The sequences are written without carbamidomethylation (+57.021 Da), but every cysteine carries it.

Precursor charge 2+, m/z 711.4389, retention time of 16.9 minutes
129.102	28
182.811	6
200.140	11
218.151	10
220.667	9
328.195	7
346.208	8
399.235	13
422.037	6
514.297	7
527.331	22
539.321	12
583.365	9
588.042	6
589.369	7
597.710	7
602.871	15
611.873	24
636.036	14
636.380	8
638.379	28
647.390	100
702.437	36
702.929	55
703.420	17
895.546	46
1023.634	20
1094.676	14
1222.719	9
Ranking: {"KAGAAKPRKPAGAAK": "high"}
Calculated mass: 1420.8627 Da
Error: +0.4 ppm
Backbone bonds with an ion: 10 of 14
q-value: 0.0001
Protein match: Histone H1.3 (H1-3, P16402)
Stretches of unproven order: P7-K9, P10-A11, G12-A13
Annotation:
129.102	28 <y1-H2O>
182.811	6 <none>
200.140	11 <b2>
218.151	10 <y2>
220.667	9 <none>
328.195	7 <b4>
346.208	8 <y4>
399.235	13 <b5>
422.037	6 <none>
514.297	7 <y6>
527.331	22 <b6>
539.321	12 <y11-NH3²⁺>
583.365	9 <y12²⁺>
588.042	6 <none>
589.369	7 <none>
597.710	7 <none>
602.871	15 <b13²⁺>
611.873	24 <y13²⁺>
636.036	14 <none>
636.380	8 <none>
638.379	28 <b14²⁺>
647.390	100 <y14²⁺>
702.437	36 <prec-H2O²⁺>
702.929	55 <prec-NH3²⁺>
703.420	17 <none>
895.546	46 <y9>
1023.634	20 <y10>
1094.676	14 <y11>
1222.719	9 <y13>

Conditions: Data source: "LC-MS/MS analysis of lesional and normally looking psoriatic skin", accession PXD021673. The sample was taken from Homo sapiens. The sample: material: healthy skin; clinical group: healthy volunteer. The digesting enzyme was trypsin. Tandem mass spectra were obtained on Q Exactive by means of HCD fragmentation.